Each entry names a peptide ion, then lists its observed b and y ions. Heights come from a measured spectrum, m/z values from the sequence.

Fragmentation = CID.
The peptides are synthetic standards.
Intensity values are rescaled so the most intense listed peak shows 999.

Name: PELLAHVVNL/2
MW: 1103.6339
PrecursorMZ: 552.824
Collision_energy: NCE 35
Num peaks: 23
227.103 88 b2
246.145 183 y2
291.174 2 y5++
331.187 43 b6++
340.187 89 b3
345.213 63 y3
380.721 123 b7++
383.235 21 y7++
430.255 143 b8++
444.282 52 y4
453.271 63 b4
487.277 999 b9++
504.298 34 y9++
524.308 505 b5
581.341 75 y5
652.378 96 y6
661.367 149 b6
760.435 185 b7
765.462 75 y7
859.504 437 b8
878.546 128 y8
973.547 69 b9
1007.588 20 y9

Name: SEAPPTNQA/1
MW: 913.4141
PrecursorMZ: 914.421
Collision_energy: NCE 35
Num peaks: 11
332.156 1 y3
385.172 1 b4
433.204 1 y4
482.225 2 b5
530.257 24 y5
583.272 16 b6
627.310 999 y6
697.315 93 b7
698.347 276 y7
825.374 176 b8
827.389 1 y8

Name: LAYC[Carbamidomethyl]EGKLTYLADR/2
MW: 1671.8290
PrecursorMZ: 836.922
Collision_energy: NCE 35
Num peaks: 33
290.146 50 y2
348.192 48 b3
361.183 101 y3
411.694 3 b7++
468.236 2 b8++
474.267 174 y4
490.282 4 y8++
508.222 30 b4
518.760 16 b9++
518.793 16 y9++
583.314 3 y10++
600.292 8 b10++
637.265 358 b5
637.330 358 y5
663.330 335 y11++
692.352 6 b12++
694.286 35 b6
738.378 595 y6
744.861 999 y12++
822.381 106 b7
851.462 678 y7
935.466 212 b8
979.557 147 y8
1036.513 829 b9
1036.579 829 y9
1165.621 369 y10
1199.577 74 b10
1312.661 94 b11
1325.652 187 y11
1383.698 38 b12
1488.715 48 y12
1498.725 198 b13
1559.752 2 y13

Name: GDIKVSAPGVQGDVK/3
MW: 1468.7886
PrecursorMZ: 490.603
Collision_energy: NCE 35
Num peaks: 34
147.113 25 y1
173.056 13 b2
181.108 5 y3++
246.181 130 y2
257.155 6 b5++
273.648 41 y5++
286.140 19 b3
323.182 100 y6++
336.190 29 b7++
361.208 27 y3
400.219 999 y8++
413.227 166 b9++
414.235 21 b4
418.230 576 y4
435.738 134 y9++
462.761 548 b10++
479.254 78 y10++
513.303 30 b5
526.790 251 b11++
528.788 90 y11++
546.288 585 y5
555.301 28 b12++
592.835 63 y12++
600.335 92 b6
612.815 122 b13++
645.357 76 y6
649.377 90 y13++
662.349 169 b14++
671.372 817 b7
702.378 177 y7
768.425 2 b8
799.431 36 y8
825.446 234 b9
924.515 64 b10

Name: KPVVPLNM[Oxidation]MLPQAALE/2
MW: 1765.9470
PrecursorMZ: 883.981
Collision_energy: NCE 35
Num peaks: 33
261.145 13 y2
325.223 67 b3
332.182 11 y3
403.219 18 y4
424.292 476 b4
521.345 5 b5
531.277 4 y5
570.319 17 b10++
618.846 9 b11++
628.330 537 y6
634.429 54 b6
682.875 52 b12++
718.394 182 b13++
741.414 113 y7
748.472 57 b7
753.912 905 b14++
810.454 999 b15++
872.455 26 y8
895.507 16 b8
1019.490 43 y9
1026.547 133 b9
1133.533 30 y10
1139.632 801 b10
1236.684 33 b11
1246.617 6 y11
1343.670 502 y12
1364.743 98 b12
1435.780 61 b13
1442.738 49 y13
1506.817 45 b14
1541.807 18 y14
1619.901 2 b15
1638.859 3 y15

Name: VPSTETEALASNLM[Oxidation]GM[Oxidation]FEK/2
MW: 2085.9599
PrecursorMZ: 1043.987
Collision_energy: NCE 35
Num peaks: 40
385.208 18 b4
423.224 99 y3
514.251 94 b5
544.741 37 y9++
570.259 76 y4
580.260 20 y10++
615.298 72 b6
627.281 360 y5
672.320 60 y12++
736.842 10 y13++
744.341 181 b7
774.316 242 y6
787.365 54 y14++
815.378 207 b8
851.887 28 y15++
887.400 197 y7
902.411 81 y16++
928.462 431 b9
945.927 59 y17++
994.453 85 y18++
999.499 541 b10
1001.443 538 y8
1086.531 48 b11
1088.475 938 y9
1159.512 999 y10
1200.574 78 b12
1272.596 430 y11
1313.658 151 b13
1343.633 310 y12
1460.694 126 b14
1472.676 120 y13
1517.715 19 b15
1573.724 137 y14
1664.751 53 b16
1702.766 37 y15
1803.814 28 y16
1811.819 32 b17
1890.846 21 y17
1940.862 51 b18
1987.899 2 y18

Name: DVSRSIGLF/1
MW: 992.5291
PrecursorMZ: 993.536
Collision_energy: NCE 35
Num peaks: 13
279.170 2 y2
302.135 2 b3
336.192 3 y3
449.276 8 y4
458.236 77 b4
536.308 15 y5
545.268 33 b5
658.352 24 b6
692.409 26 y6
715.373 59 b7
779.441 59 y7
828.457 226 b8
878.509 999 y8

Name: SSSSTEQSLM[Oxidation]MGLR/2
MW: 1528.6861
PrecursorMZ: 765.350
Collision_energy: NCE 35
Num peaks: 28
262.103 12 b3
288.203 89 y2
345.224 415 y3
349.135 7 b4
412.212 13 y7++
450.183 75 b5
476.241 833 y8++
476.265 833 y4
540.762 54 y9++
579.226 150 b6
591.286 94 y10++
623.300 878 y5
634.802 260 y11++
678.318 674 y12++
707.284 368 b7
736.384 520 y6
794.316 143 b8
823.416 999 y7
907.400 216 b9
951.475 859 y8
1054.436 262 b10
1080.518 419 y9
1181.565 216 y10
1185.476 245 b11
1242.498 50 b12
1268.597 115 y11
1355.582 228 b13
1355.629 228 y12

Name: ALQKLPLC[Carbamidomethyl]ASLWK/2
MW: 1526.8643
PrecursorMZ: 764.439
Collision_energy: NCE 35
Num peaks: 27
313.187 54 b3
326.213 11 b6++
333.192 56 y2
439.234 12 y7++
441.282 78 b4
446.276 16 y3
498.289 23 b9++
533.308 171 y4
544.302 21 y9++
554.366 344 b5
598.347 19 b11++
604.345 38 y5
608.350 71 y10++
651.419 18 b6
672.379 135 y11++
691.387 43 b12++
728.921 54 y12++
877.460 14 y7
924.534 11 b8
974.513 999 y8
995.571 18 b9
1082.603 35 b10
1087.597 285 y9
1195.687 63 b11
1215.692 88 y10
1343.750 27 y11
1381.766 50 b12

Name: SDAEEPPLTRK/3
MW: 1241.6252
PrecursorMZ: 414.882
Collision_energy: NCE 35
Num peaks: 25
147.113 3 y1
152.111 1 y2++
202.634 2 y3++
203.066 123 b2
259.176 3 y4++
274.103 22 b3
303.214 3 y2
307.703 11 y5++
356.229 101 y6++
403.146 85 b4
404.262 15 y3
420.751 77 y7++
485.272 169 y8++
517.346 8 y4
520.790 999 y9++
532.189 16 b5
548.767 9 b10++
578.304 79 y10++
614.398 12 y5
629.241 2 b6
711.451 5 y6
726.294 1 b7
840.494 1 y7
940.426 1 b9
969.536 1 y8

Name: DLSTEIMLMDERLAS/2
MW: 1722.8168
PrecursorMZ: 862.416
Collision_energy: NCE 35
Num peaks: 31
290.171 6 y3
316.150 3 b3
411.195 2 y7++
417.198 2 b4
446.272 22 y4
533.257 3 y9++
546.241 23 b5
575.315 30 y5
589.799 2 y10++
654.320 6 y11++
659.325 54 b6
690.342 106 y6
704.844 7 y12++
717.834 724 b12++
748.360 14 y13++
774.376 444 b13++
790.365 56 b7
809.894 999 b14++
821.382 95 y7
903.449 88 b8
934.466 52 y8
1034.490 114 b9
1065.507 58 y9
1149.517 29 b10
1178.591 30 y10
1278.559 30 b11
1307.633 7 y11
1408.681 5 y12
1434.660 106 b12
1495.713 2 y13
1547.744 43 b13